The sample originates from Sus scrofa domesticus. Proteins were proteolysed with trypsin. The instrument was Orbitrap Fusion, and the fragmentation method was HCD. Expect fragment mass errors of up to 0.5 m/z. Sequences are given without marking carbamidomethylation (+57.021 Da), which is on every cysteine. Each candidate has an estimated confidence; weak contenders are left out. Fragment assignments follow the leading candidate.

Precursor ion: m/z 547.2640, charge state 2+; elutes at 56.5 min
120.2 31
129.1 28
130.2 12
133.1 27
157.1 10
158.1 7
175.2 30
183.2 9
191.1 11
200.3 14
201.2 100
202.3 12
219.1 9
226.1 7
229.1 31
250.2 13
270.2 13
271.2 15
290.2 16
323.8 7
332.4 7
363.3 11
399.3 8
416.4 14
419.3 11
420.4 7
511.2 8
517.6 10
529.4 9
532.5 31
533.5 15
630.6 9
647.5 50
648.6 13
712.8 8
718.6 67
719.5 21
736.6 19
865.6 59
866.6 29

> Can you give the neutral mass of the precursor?
1092.513 Da, from (m/z − 1.00728) × 2.

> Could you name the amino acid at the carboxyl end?
It is arginine (R).

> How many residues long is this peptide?
It has 9 residues.

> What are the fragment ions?
175.2 (y(1) +R); 290.2 (y(2) +D); 419.3 (y(3) +E); 532.5 (y(4) +L); 647.5 (y(5) +D); 718.6 (y(6) +A); 865.6 (y(7) +F); 229.1 (b(2) +DL); 157.1 (y(1)-H2O); 201.2 (a(2)); 120.2 (F immonium); 648.6 (y(5) iso1); 719.5 (y(6) iso1); 866.6 (y(7) iso1)

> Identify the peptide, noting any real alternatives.
DLFADLEDR
Conf.: 0.99
Runners-up: none